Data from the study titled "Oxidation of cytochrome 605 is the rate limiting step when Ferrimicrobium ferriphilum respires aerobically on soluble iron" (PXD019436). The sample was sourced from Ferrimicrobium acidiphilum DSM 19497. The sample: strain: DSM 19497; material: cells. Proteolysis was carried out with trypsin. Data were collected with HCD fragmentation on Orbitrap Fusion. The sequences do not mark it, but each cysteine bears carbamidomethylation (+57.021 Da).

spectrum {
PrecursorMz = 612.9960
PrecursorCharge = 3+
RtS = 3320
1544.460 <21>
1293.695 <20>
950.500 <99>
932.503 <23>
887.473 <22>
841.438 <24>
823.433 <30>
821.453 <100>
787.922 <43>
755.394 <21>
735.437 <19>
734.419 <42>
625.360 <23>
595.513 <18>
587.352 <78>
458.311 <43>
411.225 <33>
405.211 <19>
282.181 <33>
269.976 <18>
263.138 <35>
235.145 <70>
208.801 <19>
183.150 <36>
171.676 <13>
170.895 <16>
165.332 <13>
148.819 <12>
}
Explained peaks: {"458.311": "y4", "587.352": "y5 +E", "734.419": "y6 +F", "821.453": "y7 +S", "411.225": "y7(2+)", "950.500": "y8 +E", "787.922": "y14(2+)", "263.138": "b2 +YV", "887.473": "b8", "235.145": "a2", "282.181": "internal PIA", "625.360": "internal PIAETI"}
Candidate sequences:
- YVPIAETIESFEAIVR, 0.90
Mods: none
Elemental formula: C85H133N19O26
Monoisotopic mass: 1835.9669 Da
Mass error: -0.4 ppm
Matched intensity: 66%
Backbone bonds with an ion: 6 of 15
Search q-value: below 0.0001
Protein: ATP synthase subunit beta (atpD1, A0A0D8FYN2)
Species: Ferrimicrobium acidiphilum
Neutral mass: 1835.966 Da